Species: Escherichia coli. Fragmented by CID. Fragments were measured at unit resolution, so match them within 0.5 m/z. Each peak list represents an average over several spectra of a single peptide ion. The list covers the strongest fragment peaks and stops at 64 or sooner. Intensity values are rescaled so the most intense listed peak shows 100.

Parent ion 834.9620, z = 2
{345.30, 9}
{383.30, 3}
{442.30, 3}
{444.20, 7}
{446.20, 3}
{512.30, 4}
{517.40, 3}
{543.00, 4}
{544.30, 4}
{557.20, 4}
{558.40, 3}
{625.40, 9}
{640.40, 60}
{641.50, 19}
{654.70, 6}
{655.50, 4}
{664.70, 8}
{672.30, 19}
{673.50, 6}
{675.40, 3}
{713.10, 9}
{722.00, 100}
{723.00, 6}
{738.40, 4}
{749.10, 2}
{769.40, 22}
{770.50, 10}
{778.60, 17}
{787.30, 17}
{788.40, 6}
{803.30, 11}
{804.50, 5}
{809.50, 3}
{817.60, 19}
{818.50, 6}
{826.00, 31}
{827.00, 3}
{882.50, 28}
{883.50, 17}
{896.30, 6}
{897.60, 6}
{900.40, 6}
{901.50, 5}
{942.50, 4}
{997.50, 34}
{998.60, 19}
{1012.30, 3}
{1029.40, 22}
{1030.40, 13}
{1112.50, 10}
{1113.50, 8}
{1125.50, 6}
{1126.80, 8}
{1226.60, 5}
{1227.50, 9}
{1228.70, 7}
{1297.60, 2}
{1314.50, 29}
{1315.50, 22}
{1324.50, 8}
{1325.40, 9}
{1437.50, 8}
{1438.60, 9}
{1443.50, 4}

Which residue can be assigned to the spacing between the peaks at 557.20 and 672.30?
A gap of 115.10 fits aspartate (D), residue mass 115.03.

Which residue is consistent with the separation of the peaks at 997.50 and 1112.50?
The gap equals 115.00 and corresponds to aspartate (D), which has a residue mass of 115.03.

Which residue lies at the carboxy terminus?
The residue is arginine (R).

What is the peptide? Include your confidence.
ILKSDDDLEPVVIGR
Confidence: almost certain

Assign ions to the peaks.
y13++ (722.00) | y6 (640.40) | y9 (997.50) | p-H2O++ (826.00) | y12 (1314.50) | y8 (882.50) | y7 (769.40) | b9 (1029.40) | y12 isotope (1315.50) | y6 isotope (641.50) | y9 isotope (998.60) | b6 (672.30) | y14++ (778.60) | b7 (787.30) | y8 isotope (883.50) | b9 isotope (1030.40) | y10 (1112.50) | y7 isotope (770.50) | y11 (1227.50) | y3 (345.30) | b12 (1324.50) | y10 isotope (1113.50) | y11 isotope (1228.70) | y4 (444.20) | b7 isotope (788.40) | b8 (900.40) | b5 (557.20) | b4 (442.30) | y12-NH3 (1297.60)